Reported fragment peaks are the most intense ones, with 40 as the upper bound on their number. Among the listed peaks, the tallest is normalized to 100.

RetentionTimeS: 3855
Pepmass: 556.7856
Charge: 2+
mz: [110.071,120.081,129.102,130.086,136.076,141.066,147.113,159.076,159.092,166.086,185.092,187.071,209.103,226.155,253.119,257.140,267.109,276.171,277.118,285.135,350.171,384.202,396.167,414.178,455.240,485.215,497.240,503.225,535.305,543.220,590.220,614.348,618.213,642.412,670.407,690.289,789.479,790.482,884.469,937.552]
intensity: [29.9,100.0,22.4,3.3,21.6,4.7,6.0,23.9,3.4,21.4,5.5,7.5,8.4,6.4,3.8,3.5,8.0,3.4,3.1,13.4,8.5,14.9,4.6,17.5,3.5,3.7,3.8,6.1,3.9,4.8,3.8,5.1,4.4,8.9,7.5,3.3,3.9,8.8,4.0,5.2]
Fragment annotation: immonium F at 120.08 | y1 at 166.09 | y2 at 253.12 | y3 at 350.17 | internal-KFKM at 535.31 | b5-18 at 614.35 | y7 at 884.47
Ranking:
* MPKFKMPSF: strong, 95%
Modifications: none
Elemental formula: C53H81N11O11S2
Calculated monoisotopic mass: 1111.5558 Da
Error: +0.7 ppm
Bonds covered: 4 of 8
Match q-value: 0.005
Taxon: Homo sapiens

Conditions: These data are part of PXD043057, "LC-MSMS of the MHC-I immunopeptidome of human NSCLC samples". Biological source: Homo sapiens. Sample conditions: material: lung tumor tissue; clinical group: non-small cell lung carcinoma; extract: MHC class I immunoprecipitation (W6/32), eluted peptides. Sample preparation did not include digestion with a protease. Instrument of acquisition: orbitrap.